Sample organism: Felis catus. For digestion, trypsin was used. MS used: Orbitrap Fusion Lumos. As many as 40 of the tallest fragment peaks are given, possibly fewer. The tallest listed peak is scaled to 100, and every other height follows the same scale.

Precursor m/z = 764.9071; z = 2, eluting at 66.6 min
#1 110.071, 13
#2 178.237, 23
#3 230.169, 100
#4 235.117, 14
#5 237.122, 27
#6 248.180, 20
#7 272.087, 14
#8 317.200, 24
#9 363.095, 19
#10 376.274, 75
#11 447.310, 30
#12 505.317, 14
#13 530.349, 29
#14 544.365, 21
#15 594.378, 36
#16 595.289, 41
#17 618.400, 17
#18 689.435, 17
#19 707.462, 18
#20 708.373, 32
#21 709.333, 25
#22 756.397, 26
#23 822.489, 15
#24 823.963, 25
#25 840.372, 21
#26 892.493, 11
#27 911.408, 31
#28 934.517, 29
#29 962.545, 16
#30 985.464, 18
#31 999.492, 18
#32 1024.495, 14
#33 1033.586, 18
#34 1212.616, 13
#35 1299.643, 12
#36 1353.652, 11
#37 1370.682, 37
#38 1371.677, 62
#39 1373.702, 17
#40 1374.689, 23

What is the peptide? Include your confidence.
1. (+229.16)-SYN(+0.98)NMALEK(+229.16) (confidence 0.99)

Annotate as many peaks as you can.
  376.274 y1
  505.317 y2
  618.400 y3
  689.435 y4
  934.517 y6
  1212.616 y8
  317.200 b1
  595.289 b3
  709.333 b4
  840.372 b5
  911.408 b6
  1024.495 b7
  756.397 precursor-NH3 2+
  230.169 intact tag

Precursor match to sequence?
Calculated m/z: 764.9077; error: -0.8 ppm.

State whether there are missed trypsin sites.
No site was missed.

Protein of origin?
Solute carrier family 5 member 12 (SLC5A12, A0ABI7XJU8), residues 607 to 615.